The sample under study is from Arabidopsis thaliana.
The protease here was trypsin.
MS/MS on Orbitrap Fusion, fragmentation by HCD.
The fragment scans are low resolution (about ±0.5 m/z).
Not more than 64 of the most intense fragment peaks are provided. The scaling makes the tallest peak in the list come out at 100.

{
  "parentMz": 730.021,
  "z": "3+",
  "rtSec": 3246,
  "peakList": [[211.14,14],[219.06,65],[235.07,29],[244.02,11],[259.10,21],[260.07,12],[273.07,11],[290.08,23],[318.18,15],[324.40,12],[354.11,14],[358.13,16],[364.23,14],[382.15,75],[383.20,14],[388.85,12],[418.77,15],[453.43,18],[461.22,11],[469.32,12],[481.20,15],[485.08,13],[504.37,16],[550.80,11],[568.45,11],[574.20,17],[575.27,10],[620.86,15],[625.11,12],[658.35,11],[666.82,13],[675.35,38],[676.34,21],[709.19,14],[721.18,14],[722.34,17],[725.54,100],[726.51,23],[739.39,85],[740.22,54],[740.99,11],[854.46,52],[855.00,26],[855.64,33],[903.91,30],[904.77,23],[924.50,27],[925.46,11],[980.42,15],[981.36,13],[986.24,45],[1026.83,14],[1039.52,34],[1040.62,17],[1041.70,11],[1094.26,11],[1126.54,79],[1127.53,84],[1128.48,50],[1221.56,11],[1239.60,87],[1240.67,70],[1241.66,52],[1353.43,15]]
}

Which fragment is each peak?
924.50 is y7, 1039.52 is y8, 1126.54 is y9, 1239.60 is y10, 725.54 is y12^2+, 854.46 is y15^2+, 903.91 is y16^2+, 219.06 is b2, 382.15 is b3, 481.20 is b4, 739.39 is b7, 1221.56 is y10-H2O, 364.23 is b3-H2O, 722.34 is b7-NH3, 354.11 is a3, 383.20 is b3 isotope, 925.46 is y7 isotope, 1040.62 is y8 isotope, 1240.67 is y10 isotope

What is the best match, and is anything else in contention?
M(+15.99)AYVSGNPILSDEEYDKLK
P(correct): 0.99